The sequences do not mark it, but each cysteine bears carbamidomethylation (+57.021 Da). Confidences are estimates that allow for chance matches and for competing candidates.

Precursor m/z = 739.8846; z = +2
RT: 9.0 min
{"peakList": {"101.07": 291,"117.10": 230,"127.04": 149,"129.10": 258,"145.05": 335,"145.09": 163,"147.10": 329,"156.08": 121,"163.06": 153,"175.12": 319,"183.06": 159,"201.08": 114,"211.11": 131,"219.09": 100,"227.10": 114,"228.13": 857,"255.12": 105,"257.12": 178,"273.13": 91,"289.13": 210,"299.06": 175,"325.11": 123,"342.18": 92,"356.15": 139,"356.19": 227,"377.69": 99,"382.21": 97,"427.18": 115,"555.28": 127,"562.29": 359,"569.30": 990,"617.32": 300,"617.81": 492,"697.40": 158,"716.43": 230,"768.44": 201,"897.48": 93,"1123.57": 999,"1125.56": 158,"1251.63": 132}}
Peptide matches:
1) VQQPEEAKPPAER - 99%
Monoisotopic mass: 1477.7525 Da
Precursor error: +1.4 ppm
Share of listed intensity explained: 64%
Source protein: Uncharacterized protein (CHLRE_03g153700v5, A0A2K3DVV8)
Location: 23-35
Species: Chlamydomonas reinhardtii
Neutral mass: 1477.755 Da
Order not shown by the fragments: V1-Q2, P4-E5, P9-E12
Assigned peaks: imm. Q (101.07) | y1 (175.12) | b2-NH3 (211.11) | PE internal (227.10) | b2 (228.13) | QQ internal (257.12) | PEE internal (356.15) | b3 (356.19) | PEEA internal (427.18) | PEEAK internal (555.28) | y10++ (562.29) | y5 (569.30) | y11-H2O++ (617.32) | y11-NH3++ (617.81) | y6 (697.40) | y7 (768.44) | y8 (897.48) | y10 (1123.57) | y11 (1251.63)

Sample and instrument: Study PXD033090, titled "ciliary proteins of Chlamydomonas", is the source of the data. Derived from Chlamydomonas reinhardtii. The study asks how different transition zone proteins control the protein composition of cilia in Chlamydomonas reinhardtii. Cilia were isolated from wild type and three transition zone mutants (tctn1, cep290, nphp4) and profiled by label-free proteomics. Sample details: strain: 21gr (CC-1690, mt+); genotype: wild type; material: cilia. Cleaved with trypsin. Spectra from Q Exactive HF, fragmentation method HCD.